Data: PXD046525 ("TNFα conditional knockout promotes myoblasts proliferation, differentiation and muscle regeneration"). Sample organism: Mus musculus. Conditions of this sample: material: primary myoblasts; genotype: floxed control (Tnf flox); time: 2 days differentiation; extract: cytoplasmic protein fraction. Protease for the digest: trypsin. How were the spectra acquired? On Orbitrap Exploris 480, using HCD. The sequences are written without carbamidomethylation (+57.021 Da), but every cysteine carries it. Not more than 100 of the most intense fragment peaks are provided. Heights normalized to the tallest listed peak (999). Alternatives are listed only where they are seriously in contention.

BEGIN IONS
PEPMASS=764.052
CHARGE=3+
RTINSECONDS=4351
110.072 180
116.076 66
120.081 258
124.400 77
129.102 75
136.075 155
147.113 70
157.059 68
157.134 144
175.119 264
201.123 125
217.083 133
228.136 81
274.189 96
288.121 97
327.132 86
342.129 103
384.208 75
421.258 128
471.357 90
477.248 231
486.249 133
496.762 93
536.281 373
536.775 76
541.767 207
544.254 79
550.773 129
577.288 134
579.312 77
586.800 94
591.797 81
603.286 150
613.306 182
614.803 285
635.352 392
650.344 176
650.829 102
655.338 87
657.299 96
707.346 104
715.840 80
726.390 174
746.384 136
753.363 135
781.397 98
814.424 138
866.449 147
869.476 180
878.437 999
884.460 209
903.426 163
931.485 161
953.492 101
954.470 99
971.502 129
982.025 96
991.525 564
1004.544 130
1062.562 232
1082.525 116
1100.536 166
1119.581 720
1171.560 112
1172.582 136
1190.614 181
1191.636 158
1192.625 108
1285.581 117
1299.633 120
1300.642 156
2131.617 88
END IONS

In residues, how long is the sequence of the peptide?
Residue count: 22.

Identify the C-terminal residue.
The residue is arginine (R).

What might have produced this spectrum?
IGHGTFLSASEAGALDQVDFVR [almost certain]

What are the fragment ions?
878.437 (y7); 1119.581 (y10); 991.525 (y8); 635.352 (y5); 536.281 (y4); 614.803 (b13^2); 175.119 (y1); 120.081 (Imm-F); 1062.562 (y9); 477.248 (b10-H2O^2); 884.460 (b9); 541.767 (b11-H2O^2); 613.306 (b6); 1190.614 (y11); 110.072 (Imm-H); 726.390 (b7); 1100.536 (b11); 1300.642 (b14+i); 866.449 (b9-H2O); 746.384 (y6-NH3); 577.288 (b12-H2O^2); 217.083 (internal SE); 486.249 (b10^2); 550.773 (b11^2); 971.502 (b10); 421.258 (y3); 201.123 (internal LS); 1299.633 (b14); 1082.525 (b11-H2O); 1171.560 (b12); 953.492 (b10-H2O); 954.470 (y18-H2O^2); 288.121 (internal ASE); 274.189 (y2); 586.800 (y11-H2O^2); 228.136 (internal QV)

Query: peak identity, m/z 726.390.
The ion b7 gives the peak at m/z 726.390; it corresponds to the first 7 residues (IGHGTFL), charge 1+.